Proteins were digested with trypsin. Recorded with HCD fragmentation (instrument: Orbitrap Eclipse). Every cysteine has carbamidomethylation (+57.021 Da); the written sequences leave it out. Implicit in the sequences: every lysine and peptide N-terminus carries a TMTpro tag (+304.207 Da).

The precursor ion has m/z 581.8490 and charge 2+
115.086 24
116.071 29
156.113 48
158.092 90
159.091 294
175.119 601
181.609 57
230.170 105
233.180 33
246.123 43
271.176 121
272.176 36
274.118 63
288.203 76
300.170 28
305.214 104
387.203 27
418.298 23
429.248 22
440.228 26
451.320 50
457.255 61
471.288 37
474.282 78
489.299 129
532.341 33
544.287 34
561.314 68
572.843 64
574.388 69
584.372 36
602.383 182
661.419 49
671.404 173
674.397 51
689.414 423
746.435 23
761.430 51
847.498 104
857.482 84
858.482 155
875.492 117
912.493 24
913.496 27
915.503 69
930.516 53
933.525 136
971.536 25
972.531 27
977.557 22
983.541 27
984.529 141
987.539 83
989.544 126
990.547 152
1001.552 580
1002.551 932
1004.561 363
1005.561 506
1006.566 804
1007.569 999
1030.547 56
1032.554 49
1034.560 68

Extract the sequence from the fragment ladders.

The neutral mass of the precursor (m/z 581.8490, 2+) is 1161.683 Da.

For the y series, read from the C-terminus and start from water plus a proton (19.018):
y1 175.119: +156.101 = R
y2 288.203: +113.084 = L/I
y3 474.282: +186.079 = W
y4 561.314: +87.032 = S
y5 674.397: +113.083 = L/I
y6 761.430: +87.033 = S
Remainder from the last y ion to MH+: 401.26 = P with the terminal +304.21

Here is the b series, read from the N-terminus and starting from a proton (1.007):
b2 489.299: +488.292 = a gap consistent with P + S, after taking off the terminal +304.21
b3 602.383: +113.084 = L/I
b4 689.414: +87.031 = S
b5 875.492: +186.078 = W
The last b ion falls 269.19 short of MH+ minus water, which corresponds to a gap consistent with L/I + R

Calculated mass 1161.683 Da; matched peptide PSLSWLR. These steps cannot tell L from I.

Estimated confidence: 99%
Identified fragments: 158.092 = y1-NH3+, 159.091 = immonium W, 175.119 = y1+, 271.176 = y2-NH3+, 288.203 = y2+, 305.214 = cleaved tag, 387.203 = LSW internal, 457.255 = y3-NH3+, 471.288 = b2-H2O+, 474.282 = y3+, 489.299 = b2+, 544.287 = y4-NH3+, 561.314 = y4+, 572.843 = parent-H2O++, 574.388 = a3+, 584.372 = b3-H2O+, 602.383 = b3+, 661.419 = a4+, 671.404 = b4-H2O+, 674.397 = y5+, 689.414 = b4+, 761.430 = y6+, 847.498 = a5+, 857.482 = b5-H2O+, 875.492 = b5+